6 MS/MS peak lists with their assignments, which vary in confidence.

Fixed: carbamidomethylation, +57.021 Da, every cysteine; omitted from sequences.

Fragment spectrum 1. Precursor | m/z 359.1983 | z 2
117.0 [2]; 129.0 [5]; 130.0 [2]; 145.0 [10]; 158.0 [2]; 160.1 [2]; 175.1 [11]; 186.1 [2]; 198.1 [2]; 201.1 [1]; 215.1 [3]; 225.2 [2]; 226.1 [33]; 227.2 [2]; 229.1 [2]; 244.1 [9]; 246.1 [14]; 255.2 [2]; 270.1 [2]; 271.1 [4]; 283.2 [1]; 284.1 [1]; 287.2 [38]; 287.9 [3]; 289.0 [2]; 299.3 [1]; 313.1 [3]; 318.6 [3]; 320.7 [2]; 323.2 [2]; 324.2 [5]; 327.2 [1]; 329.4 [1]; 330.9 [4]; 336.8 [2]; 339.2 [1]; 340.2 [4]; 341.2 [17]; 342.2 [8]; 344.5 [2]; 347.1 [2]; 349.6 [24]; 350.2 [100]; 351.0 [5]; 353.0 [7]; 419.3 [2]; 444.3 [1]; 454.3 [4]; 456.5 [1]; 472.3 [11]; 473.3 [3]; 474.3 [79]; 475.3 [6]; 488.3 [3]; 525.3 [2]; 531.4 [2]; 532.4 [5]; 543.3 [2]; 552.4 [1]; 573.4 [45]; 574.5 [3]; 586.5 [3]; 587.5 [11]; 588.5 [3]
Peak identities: 175.1 y1 +R, 246.1 y2 +A, 474.3 y4 +DL, 573.4 y5 +V, 287.2 y5^2+, 145.0 b2 +GS, 244.1 b3 +V, 472.3 b5 +DL, 543.3 b6 +A, 226.1 b3-H2O, 454.3 b5-H2O, 341.2 b4-H2O or y3-H2O, 350.2 precursor-H2O^2+, 473.3 b5 M+1, 475.3 y4 M+1, 574.5 y5 M+1
Possible peptides:
1. GSVDLAR (95%)
PTMs: none; Formula: C29H52N10O11; Monoisotopic mass: 716.3817 Da; Intensity explained: 71%; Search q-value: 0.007; Observed mass: 716.382 Da

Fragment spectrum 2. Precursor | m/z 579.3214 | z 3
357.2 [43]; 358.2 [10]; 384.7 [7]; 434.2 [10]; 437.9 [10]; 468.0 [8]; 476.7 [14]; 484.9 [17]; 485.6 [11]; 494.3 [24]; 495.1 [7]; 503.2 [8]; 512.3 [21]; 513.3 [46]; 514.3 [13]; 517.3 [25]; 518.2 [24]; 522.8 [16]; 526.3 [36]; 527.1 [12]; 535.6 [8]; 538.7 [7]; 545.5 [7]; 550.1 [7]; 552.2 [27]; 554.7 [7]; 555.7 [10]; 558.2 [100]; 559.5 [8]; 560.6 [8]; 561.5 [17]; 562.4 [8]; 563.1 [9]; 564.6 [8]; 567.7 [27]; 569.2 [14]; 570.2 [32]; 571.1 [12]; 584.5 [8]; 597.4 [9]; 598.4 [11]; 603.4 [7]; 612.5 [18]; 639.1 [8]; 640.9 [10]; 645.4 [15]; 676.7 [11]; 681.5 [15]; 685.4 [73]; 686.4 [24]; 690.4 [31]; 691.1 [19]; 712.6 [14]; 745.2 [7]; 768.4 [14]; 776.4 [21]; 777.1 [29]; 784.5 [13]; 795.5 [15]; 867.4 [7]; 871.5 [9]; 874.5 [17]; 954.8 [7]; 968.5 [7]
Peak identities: 357.2 y3 +PLK, 513.3 y5 +GV, 584.5 y6 +A, 685.4 y7 +T, 784.5 y8 +V, 871.5 y9 +S, 968.5 y10 +P, 484.9 y10^2+, 570.2 y13^2+ +GGG, 639.1 y14^2+ +H, 712.6 y15^2+ +M[Oxidation], 776.4 y16^2+ +K, 597.4 b5, 768.4 b8 +GGG, 384.7 b8^2+, 526.3 b11^2+ +PSV, 612.5 b13^2+ +TA, 640.9 b14^2+ +G, 690.4 b15^2+ +V, 795.5 b17^2+ +PL, 603.4 b13-H2O^2+, 358.2 y3 M+1, 514.3 y5 M+1, 686.4 y7 M+1
Possible peptides:
1. ALKM[Oxidation]HGGGPSVTAGVPLK (99%)
PTMs: oxidation on M4; Formula: C76H130N22O22S; Monoisotopic mass: 1734.9451 Da; Intensity explained: 44%; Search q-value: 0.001; Observed mass: 1734.942 Da

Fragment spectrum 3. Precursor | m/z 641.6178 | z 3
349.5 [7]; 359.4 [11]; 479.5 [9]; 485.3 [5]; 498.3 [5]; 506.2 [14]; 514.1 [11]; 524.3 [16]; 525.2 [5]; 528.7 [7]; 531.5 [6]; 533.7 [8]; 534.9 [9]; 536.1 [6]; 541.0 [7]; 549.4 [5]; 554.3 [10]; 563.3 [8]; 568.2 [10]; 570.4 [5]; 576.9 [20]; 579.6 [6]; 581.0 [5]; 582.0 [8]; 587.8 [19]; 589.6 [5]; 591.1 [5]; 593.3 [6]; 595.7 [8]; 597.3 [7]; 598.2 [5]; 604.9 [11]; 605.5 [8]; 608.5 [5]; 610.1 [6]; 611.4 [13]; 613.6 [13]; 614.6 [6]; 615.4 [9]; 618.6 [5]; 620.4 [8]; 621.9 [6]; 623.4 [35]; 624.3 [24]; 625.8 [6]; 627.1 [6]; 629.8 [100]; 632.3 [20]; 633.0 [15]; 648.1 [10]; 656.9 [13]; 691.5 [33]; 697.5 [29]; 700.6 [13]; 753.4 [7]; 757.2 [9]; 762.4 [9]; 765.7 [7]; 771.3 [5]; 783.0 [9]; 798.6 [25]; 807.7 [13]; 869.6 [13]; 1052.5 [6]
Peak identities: 359.4 y3 +PDK, 697.5 y6 +PQL, 349.5 y6^2+, 798.6 y7 +T, 869.6 y8 +A, 528.7 y9^2+ +W, 576.9 y10^2+ +P, 656.9 y11^2+ +C, 700.6 y12^2+ +S, 524.3 b5, 611.4 b6 +S, 783.0 b14^2+, 648.1 y11-H2O^2+, 691.5 y12-H2O^2+, 757.2 y13-H2O^2+, 807.7 y14-H2O^2+, 753.4 b7-H2O, 554.3 b10-H2O^2+, 604.9 b11-H2O^2+, 525.2 b5 M+1
Possible peptides:
1. GSM[Oxidation]TMSCPWATPQLPDK (85%)
2. GSMTM[Oxidation]SCPWATPQLPDK (15%)
Positional isomers that this scan does not fully resolve.
PTMs: oxidation on M3; Formula: C81H127N21O27S3; Monoisotopic mass: 1921.8372 Da; Intensity explained: 36%; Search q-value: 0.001; Observed mass: 1921.832 Da

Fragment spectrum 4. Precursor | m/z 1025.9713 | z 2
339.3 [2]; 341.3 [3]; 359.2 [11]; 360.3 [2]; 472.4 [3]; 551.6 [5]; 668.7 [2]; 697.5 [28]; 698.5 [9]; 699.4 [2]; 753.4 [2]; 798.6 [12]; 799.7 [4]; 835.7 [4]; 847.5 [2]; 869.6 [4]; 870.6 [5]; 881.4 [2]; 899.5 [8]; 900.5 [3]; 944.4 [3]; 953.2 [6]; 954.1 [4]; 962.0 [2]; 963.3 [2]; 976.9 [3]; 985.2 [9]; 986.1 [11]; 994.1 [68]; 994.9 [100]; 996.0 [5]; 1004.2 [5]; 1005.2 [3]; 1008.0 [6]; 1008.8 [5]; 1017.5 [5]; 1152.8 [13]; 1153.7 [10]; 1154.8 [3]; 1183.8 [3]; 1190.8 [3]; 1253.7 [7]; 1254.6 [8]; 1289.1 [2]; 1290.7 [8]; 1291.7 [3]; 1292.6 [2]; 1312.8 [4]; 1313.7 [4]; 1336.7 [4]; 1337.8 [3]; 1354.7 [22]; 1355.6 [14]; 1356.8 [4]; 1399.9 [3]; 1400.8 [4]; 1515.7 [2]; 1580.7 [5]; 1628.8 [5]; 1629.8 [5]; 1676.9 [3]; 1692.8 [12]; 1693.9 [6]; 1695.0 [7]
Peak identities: 359.2 y3 +PDK, 472.4 y4 +L, 697.5 y6 +PQ, 798.6 y7 +T, 869.6 y8 +A, 1152.8 y10 +PW, 1312.8 y11 +C, 1399.9 y12 +S, 962.0 y17^2+, 899.5 b8, 1253.7 b11 +PWA, 1354.7 b12 +T, 1692.8 b15 +PQL, 341.3 y3-H2O, 1629.8 y14-H2O, 881.4 b8-H2O, 1336.7 b12-H2O, 360.3 y3 M+1, 698.5 y6 M+1, 799.7 y7 M+1, 900.5 b8 M+1, 1153.7 y10 M+1, 1355.6 b12 M+1, 1693.9 b15 M+1
Possible peptides:
1. KGSMTM[Oxidation]SCPWATPQLPDK (80%)
2. KGSM[Oxidation]TMSCPWATPQLPDK (20%)
Positional isomers that this scan does not fully resolve.
Observed mass: 2049.928 Da

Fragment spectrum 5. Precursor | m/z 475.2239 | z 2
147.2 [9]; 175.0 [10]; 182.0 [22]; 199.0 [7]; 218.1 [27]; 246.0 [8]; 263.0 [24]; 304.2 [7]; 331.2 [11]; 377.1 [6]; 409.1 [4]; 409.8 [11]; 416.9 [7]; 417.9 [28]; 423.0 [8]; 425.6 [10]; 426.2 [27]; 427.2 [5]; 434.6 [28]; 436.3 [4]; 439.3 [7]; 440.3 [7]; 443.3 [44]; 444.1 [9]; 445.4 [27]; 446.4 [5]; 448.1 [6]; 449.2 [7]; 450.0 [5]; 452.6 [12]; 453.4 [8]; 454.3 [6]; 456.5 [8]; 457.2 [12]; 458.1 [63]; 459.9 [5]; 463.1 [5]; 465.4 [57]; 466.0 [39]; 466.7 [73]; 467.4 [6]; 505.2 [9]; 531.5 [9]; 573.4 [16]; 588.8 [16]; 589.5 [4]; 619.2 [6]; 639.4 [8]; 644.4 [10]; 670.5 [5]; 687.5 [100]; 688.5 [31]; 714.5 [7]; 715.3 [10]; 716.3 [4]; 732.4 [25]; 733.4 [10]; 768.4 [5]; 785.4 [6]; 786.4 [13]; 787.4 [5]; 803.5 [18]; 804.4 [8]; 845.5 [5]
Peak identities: 147.2 y1 +K, 218.1 y2 +A, 331.2 y3 +L, 445.4 y4 +N, 573.4 y5 +Q, 687.5 y6 +N, 417.9 y7^2+ +M[Oxidation], 263.0 b2 +DM[Oxidation], 377.1 b3 +N, 505.2 b4 +Q, 619.2 b5 +N, 732.4 b6 +L, 803.5 b7 +A, 715.3 b6-NH3, 785.4 b7-H2O, 786.4 b7-NH3, 466.7 precursor-H2O^2+, 446.4 y4 M+1, 688.5 y6 M+1, 716.3 b6-NH3 M+1, 733.4 b6 M+1, 787.4 b7-NH3 M+1, 804.4 b7 M+1
Possible peptides:
1. DM[Oxidation]NQNLAK (99%)
PTMs: oxidation on M2; Formula: C37H64N12O15S; Monoisotopic mass: 948.4335 Da; Intensity explained: 47%; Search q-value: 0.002; Observed mass: 948.433 Da

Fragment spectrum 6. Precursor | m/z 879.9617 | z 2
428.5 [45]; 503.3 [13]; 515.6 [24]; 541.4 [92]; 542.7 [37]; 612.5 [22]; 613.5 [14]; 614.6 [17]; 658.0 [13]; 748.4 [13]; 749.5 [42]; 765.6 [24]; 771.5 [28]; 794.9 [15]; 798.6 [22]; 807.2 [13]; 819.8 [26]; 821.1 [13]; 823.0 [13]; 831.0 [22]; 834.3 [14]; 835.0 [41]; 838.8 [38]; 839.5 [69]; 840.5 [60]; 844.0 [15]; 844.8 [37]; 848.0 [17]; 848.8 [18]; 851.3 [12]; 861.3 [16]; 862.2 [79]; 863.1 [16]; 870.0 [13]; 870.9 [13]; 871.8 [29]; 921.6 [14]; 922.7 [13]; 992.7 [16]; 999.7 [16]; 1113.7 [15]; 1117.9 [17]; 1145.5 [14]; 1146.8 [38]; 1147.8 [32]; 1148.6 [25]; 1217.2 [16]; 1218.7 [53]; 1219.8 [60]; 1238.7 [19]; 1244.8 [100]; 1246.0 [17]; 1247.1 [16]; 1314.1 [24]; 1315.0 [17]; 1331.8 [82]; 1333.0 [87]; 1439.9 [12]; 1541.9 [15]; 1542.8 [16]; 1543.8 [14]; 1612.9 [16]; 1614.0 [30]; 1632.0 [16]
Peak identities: 428.5 y4, 515.6 y5 +S, 614.6 y6 +V, 921.6 y8 +CF, 1147.8 y10 +PE, 1218.7 y11 +A, 541.4 b5, 612.5 b6 +A, 838.8 b8 +PE, 1244.8 b11 +CFV, 1331.8 b12 +S, 1541.9 b14 +PL, 1612.9 b15 +A, 807.2 b15^2+, 1148.6 y10 M+1, 1246.0 b11 M+1, 1542.8 b14 M+1
Possible peptides:
1. LVRGDAPECFVSPLAK (99%)
PTMs: only the fixed ones; Formula: C78H127N21O23S; Monoisotopic mass: 1757.9134 Da; Intensity explained: 34%; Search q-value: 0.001; Observed mass: 1757.909 Da

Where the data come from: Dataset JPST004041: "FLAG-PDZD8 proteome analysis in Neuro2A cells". The sample under study is from Mus musculus. Anti-FLAG immunopurification from whole cell extracts, SDS-PAGE with silver staining, shotgun LC-MS/MS on an LTQ Orbitrap. Proteins were cut into peptides with trypsin. Which instrument? LTQ Orbitrap. Fragment masses are of low resolution, good to about 0.5 m/z.